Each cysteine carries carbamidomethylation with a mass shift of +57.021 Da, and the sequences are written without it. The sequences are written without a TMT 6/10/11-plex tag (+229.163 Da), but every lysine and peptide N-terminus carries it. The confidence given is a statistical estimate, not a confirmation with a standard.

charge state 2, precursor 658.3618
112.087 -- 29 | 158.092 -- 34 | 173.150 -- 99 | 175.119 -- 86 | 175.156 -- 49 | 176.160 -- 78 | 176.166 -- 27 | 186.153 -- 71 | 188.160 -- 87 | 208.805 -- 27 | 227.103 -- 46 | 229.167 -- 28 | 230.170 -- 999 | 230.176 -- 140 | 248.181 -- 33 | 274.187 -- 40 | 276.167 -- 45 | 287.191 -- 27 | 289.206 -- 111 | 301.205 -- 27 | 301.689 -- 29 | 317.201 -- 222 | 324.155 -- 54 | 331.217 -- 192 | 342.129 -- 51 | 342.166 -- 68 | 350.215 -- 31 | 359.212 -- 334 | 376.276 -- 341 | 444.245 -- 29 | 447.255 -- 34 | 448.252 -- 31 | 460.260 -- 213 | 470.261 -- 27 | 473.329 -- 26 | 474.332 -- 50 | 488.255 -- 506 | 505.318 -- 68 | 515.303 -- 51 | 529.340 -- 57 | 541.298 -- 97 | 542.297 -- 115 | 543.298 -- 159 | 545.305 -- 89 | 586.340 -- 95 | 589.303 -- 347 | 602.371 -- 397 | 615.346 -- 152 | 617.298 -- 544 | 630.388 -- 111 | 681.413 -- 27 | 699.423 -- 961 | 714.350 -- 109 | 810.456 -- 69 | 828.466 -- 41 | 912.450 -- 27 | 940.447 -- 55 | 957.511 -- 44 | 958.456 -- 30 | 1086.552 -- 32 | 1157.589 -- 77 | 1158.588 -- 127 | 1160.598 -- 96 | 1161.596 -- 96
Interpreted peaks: 376.276 = y1 | 505.318 = y2 | 602.371 = y3 | 699.423 = y4 | 350.215 = y4 2+ | 828.466 = y5 | 957.511 = y6 | 359.212 = b1 | 488.255 = b2 | 617.298 = b3 | 714.350 = b4 | 940.447 = b6 | 681.413 = y4-H2O | 810.456 = y5-H2O | 331.217 = a1 | 460.260 = a2 | 589.303 = a3 | 912.450 = a6 | 227.103 = int(EP) | 324.155 = int(EPP) | 230.170 = tag ion
Peptide: EEEPPEK
Conf.: 0.99
Chemical formula: C52[13C]8H96N10[15N]2O20; Theoretical neutral mass: 1314.7073 Da; Matched intensity: 64%; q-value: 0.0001; Protein: SAP domain-containing ribonucleoprotein (SARNP, P82979); Residues: 74-80; Taxon: Homo sapiens; Neutral mass: 1314.709 Da; Order taken from the database: none

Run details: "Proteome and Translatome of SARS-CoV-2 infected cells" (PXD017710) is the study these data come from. The sample analysed here came from Homo sapiens. Sample details: run type: fraction series; material: cells; fraction: 1. For digestion, trypsin was used. Peptides were fragmented with HCD and the spectra were recorded on Q Exactive HF.